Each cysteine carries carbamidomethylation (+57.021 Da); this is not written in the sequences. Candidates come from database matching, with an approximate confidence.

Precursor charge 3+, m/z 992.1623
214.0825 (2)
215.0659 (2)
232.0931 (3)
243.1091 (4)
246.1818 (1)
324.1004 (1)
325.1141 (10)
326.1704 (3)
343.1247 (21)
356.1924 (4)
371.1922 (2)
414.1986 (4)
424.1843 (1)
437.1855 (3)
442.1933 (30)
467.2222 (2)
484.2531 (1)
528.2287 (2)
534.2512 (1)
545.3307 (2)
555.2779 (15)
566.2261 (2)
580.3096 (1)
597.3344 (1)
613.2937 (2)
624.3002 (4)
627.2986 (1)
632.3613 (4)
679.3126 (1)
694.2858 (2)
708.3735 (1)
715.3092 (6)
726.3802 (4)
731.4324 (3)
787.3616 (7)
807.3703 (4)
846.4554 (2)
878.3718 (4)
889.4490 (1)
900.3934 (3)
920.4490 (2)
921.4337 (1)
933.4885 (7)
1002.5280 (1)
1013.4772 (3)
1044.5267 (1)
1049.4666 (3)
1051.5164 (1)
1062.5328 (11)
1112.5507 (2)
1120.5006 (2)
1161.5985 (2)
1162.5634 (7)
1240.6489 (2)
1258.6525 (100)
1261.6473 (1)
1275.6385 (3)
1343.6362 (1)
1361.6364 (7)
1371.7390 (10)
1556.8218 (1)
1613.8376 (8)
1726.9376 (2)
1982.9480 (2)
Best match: (+27.99)-EGQVLCYIEQLGGQIPVESDVSGEIVK
How sure: strong
Modifications: formylation on the N-terminus
Cleavages seen: 20 of 26
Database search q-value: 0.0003
Observed mass: 2973.465 Da
Residues whose order the peaks leave open: E1-G2, I8-E9, G13-Q14, G23-I25, V26-K27
Fragment matches: b2+ = 215.0659, int. GGQ = 243.1091, y2+ = 246.1818, int. CY = 324.1004, b3-H2O+ = 325.1141, int. PVE = 326.1704, b3+ = 343.1247, int. QLGG = 356.1924, int. IEQ = 371.1922, a4+ = 414.1986, b4-H2O+ = 424.1843, int. LCY = 437.1855, b4+ = 442.1933, int. PVESD = 528.2287, y5+ = 545.3307, b5+ = 555.2779, int. CYIE = 566.2261, int. PVESDV = 627.2986, y6+ = 632.3613, b6+ = 715.3092, y7+ = 731.4324, y8+ = 846.4554, b7+ = 878.3718, y9+ = 933.4885, y10-H2O+ = 1044.5267, y10+ = 1062.5328, b9+ = 1120.5006, y11+ = 1161.5985, y12-H2O+ = 1240.6489, y12+ = 1258.6525, b11-H2O+ = 1343.6362, b11+ = 1361.6364, y13+ = 1371.7390, y15+ = 1556.8218, y16+ = 1613.8376, y17+ = 1726.9376

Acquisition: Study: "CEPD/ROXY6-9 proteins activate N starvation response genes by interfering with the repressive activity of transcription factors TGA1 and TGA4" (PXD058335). The biological material was derived from Arabidopsis thaliana. Recorded for this sample: strain: Col-0; material: root; treatment: biotin 150 µM, 1 h; extract: streptavidin pull-down of biotinylated proteins. The digest was prepared with trypsin. Instrument for these spectra: Q Exactive HF. Fragment m/z values are singly charged equivalents where a charge could be assigned, and as recorded otherwise.